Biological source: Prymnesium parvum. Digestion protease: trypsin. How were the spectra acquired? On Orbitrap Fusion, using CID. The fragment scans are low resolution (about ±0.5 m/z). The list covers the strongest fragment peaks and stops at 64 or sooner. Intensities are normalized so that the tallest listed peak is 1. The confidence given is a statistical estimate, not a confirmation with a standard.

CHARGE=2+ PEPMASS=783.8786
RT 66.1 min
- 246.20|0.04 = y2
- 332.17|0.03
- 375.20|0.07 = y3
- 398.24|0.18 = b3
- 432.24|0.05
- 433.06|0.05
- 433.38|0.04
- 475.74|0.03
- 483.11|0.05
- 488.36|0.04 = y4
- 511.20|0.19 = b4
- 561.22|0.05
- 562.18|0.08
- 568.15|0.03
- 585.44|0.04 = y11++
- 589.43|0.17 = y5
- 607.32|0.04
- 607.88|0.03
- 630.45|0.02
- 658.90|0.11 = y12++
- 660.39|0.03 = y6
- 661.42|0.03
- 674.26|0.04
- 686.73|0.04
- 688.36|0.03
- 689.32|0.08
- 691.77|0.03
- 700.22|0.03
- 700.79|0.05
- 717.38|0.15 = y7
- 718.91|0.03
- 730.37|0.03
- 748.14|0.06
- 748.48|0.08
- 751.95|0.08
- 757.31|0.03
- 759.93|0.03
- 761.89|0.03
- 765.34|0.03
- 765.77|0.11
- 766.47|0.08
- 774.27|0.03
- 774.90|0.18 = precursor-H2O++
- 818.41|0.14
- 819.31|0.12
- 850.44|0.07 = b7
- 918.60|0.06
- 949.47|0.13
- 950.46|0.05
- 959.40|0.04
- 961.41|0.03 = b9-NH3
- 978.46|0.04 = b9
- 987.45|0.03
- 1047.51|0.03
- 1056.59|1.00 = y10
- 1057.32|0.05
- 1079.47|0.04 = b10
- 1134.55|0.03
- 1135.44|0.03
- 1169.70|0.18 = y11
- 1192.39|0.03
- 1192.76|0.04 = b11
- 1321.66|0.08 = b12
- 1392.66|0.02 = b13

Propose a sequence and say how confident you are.
SYM[Oxidation]LPNQGATLEAR (99%)

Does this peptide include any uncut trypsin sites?
No missed sites.